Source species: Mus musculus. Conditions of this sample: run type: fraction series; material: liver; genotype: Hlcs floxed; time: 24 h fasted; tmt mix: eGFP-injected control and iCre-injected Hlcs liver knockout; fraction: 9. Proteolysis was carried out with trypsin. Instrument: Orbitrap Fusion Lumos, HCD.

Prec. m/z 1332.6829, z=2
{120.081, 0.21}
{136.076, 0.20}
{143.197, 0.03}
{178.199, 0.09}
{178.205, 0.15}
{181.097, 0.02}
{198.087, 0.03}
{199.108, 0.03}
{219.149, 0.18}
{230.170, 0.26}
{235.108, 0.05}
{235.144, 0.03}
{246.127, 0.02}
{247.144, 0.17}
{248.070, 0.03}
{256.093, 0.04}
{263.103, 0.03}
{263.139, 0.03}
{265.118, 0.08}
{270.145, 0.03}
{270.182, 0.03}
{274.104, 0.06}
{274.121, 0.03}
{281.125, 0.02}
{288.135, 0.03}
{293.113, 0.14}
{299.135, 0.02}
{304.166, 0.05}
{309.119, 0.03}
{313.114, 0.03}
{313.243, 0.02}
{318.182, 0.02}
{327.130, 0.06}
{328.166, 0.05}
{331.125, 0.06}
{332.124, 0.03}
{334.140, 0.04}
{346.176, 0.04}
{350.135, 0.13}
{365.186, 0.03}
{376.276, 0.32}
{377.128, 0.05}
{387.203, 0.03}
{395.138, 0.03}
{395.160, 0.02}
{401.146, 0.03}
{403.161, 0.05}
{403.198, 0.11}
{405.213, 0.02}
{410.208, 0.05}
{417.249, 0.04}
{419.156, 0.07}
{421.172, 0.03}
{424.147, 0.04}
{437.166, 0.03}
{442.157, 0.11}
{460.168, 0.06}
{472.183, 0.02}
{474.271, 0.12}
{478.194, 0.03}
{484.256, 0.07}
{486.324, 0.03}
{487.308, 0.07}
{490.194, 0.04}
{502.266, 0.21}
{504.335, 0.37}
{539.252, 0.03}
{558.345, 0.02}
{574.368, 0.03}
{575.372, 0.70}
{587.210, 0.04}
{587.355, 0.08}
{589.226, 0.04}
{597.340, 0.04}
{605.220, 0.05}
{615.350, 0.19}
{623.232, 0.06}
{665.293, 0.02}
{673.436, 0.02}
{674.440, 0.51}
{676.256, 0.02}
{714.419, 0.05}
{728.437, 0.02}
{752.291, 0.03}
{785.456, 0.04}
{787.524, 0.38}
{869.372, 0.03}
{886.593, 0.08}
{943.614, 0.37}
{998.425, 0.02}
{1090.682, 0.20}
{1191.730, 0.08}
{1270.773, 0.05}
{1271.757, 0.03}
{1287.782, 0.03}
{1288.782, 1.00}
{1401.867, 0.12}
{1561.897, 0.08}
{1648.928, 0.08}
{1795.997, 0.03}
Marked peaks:
- 376.28: y1 +K(tmt)
- 504.34: y2 +Q
- 575.37: y3 +A
- 674.44: y4 +V
- 787.52: y5 +I
- 886.59: y6 +V
- 943.61: y7 +G
- 1090.68: y8 +F
- 1191.73: y9 +T
- 1288.78: y10 +P
- 1401.87: y11 +L
- 1561.90: y12 +C(cam)
- 1648.93: y13 +S
- 1796.00: y14 +F
- 247.14: b2 +FV
- 410.21: b3 +Y
- 539.25: b4 +E
- 869.37: b8
- 486.32: y2-H2O
- 487.31: y2-NH3
- 558.35: y3-NH3
- 1270.77: y10-H2O
- 1271.76: y10-NH3
- 665.29: b6-H2O
- 998.43: b9-H2O
- 219.15: a2
- 181.10: internal PT-H2O
- 199.11: internal PT
- 235.11: internal FS
- 235.14: internal VY-CO
- 246.13: internal C(cam)L-CO
- 248.07: internal SC(cam)
- 256.09: internal EGS-H2O
- 263.10: internal DF
- 263.14: internal VY
- 265.12: internal YE-CO
- 270.18: internal GVI
- 274.10: internal EGS
- 274.12: internal C(cam)L
- 293.11: internal YE
- 304.17: internal FGV
- 328.17: internal PTF-H2O
- 331.13: internal GSAD
- 332.12: internal YEG-H2O
- 334.14: internal ADF
- 346.18: internal PTF
- 350.14: internal YEG
- 377.13: internal FSC(cam)-H2O
- 395.14: internal FSC(cam)
- 403.20: internal PTFG
- 405.21: internal TFGV
- 417.25: internal FGVI
- 421.17: internal SADF
- 437.17: internal YEGS
- 502.27: internal PTFGV
- 615.35: internal PTFGVI
- 120.08: immonium F
- 136.08: immonium Y
- 230.17: whole tag
First choice: FVYEGSADFSC(cam)LPTFGVIVAQK(tmt)
Probability correct: 99%
Other contenders: none
PTMs: carbamidomethylation on C11 and a TMT 6/10/11-plex tag on K22
Theoretical neutral mass: 2663.3508 Da
Intensity explained: 80%
Cleavages seen: 17 of 21
Source protein: Peroxisomal multifunctional enzyme type 2 (Hsd17b4, P51660)
Taxon: Mus musculus
Measured neutral mass: 2663.351 Da
Order not fixed by the main ion series: F1-V2, G5-D8